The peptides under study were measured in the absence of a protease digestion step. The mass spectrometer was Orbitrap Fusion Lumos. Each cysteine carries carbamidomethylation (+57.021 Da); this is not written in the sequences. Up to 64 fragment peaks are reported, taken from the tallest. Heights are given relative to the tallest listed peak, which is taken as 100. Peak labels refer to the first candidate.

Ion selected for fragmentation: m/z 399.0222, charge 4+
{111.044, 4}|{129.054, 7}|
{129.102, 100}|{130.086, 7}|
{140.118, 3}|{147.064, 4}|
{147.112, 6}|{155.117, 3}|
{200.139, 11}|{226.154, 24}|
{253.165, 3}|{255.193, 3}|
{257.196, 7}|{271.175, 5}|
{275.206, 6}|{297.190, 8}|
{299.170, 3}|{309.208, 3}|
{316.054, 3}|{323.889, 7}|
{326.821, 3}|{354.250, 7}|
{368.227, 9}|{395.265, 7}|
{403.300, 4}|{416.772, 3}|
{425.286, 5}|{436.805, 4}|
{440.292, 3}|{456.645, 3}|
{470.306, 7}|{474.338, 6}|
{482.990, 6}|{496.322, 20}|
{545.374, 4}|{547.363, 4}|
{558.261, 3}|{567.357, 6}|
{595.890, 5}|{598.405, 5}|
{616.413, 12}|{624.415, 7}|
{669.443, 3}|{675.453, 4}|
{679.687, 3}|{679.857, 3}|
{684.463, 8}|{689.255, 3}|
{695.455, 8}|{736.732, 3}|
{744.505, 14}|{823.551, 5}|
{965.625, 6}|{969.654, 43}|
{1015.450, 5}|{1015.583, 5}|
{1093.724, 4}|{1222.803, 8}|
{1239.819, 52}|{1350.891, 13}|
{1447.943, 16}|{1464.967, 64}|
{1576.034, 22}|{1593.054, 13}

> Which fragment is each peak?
[(147.11, "y1"), (275.21, "y2"), (403.30, "y3"), (474.34, "y4"), (545.37, "y5"), (616.41, "y6"), (744.51, "y7"), (436.81, "y8²⁺"), (969.65, "y9"), (323.89, "y9³⁺"), (1239.82, "y12"), (684.46, "y13²⁺"), (456.65, "y13³⁺"), (1464.97, "y14"), (226.15, "b2"), (354.25, "b3"), (425.29, "b4"), (496.32, "b5"), (624.42, "b6"), (595.89, "b12²⁺"), (440.29, "b13³⁺"), (482.99, "b14³⁺"), (129.10, "y1-H2O"), (130.09, "y1-NH3"), (257.20, "y2-H2O"), (1222.80, "y12-NH3"), (1350.89, "y13-NH3"), (1447.94, "y14-NH3"), (416.77, "b8-NH3²⁺"), (1593.05, "p"), (200.14, "internal-KA"), (271.18, "internal-KAA"), (297.19, "internal-PKA"), (368.23, "internal-PKAA"), (567.36, "internal-PKKAAA")]

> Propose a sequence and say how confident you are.
KPKAAKPKKAAAKKK, 99%

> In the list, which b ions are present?
b2, b3, b4, b5, b6, b12, b13 and b14.

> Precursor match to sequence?
The deviation from the calculated m/z of 399.0226 is -1.0 ppm.